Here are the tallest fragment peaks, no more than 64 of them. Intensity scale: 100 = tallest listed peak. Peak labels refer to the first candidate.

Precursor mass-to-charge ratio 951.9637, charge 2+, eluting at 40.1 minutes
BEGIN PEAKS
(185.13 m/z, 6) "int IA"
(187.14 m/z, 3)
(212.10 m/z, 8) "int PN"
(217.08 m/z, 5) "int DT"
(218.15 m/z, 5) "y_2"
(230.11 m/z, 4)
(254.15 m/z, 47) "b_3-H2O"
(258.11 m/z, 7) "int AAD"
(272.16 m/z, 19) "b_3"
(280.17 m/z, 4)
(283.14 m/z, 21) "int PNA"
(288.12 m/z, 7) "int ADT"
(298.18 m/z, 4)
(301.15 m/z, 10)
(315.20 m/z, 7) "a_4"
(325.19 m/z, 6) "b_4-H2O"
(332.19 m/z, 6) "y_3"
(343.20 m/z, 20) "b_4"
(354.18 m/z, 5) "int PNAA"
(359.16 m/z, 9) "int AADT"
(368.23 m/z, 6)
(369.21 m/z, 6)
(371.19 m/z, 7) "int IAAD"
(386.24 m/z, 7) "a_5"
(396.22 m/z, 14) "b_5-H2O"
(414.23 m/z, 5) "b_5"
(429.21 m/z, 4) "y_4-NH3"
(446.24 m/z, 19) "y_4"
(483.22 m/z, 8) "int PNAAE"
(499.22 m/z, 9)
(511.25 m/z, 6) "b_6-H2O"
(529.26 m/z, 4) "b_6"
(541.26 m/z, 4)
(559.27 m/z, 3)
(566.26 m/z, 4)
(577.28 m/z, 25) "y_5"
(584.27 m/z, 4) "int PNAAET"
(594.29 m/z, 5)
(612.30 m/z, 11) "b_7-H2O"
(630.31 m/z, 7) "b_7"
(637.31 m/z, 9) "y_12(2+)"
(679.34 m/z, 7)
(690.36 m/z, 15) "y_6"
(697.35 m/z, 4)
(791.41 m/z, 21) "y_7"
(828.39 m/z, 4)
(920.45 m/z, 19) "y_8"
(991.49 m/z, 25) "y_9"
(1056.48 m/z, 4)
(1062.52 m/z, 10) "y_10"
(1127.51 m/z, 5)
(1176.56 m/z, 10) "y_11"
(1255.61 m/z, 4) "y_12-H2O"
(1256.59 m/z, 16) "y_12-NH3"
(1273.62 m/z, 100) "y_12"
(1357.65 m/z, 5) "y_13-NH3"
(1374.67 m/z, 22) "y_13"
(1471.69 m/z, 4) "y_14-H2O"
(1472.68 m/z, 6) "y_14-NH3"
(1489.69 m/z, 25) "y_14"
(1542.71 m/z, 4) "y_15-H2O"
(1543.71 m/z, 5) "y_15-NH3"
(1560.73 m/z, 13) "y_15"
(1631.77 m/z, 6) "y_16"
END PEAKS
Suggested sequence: GTIAADTPNAAETLMNNAK 99%
Modified residues: none
Molecular formula: C78H131N23O30S
Calculated mass: 1901.9153 Da
Error: -1.3 ppm
Intensity explained: 88%
Bonds covered: 15 of 18
Residues the ladder does not order: G1-I3, A18-K19

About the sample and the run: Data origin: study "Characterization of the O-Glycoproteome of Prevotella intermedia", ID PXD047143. Origin (species): Prevotella intermedia ATCC 25611 = DSM 20706. Sample details: strain: ATCC 25611. Peptides were produced with trypsin as the protease. MS instrument: Orbitrap Fusion Lumos.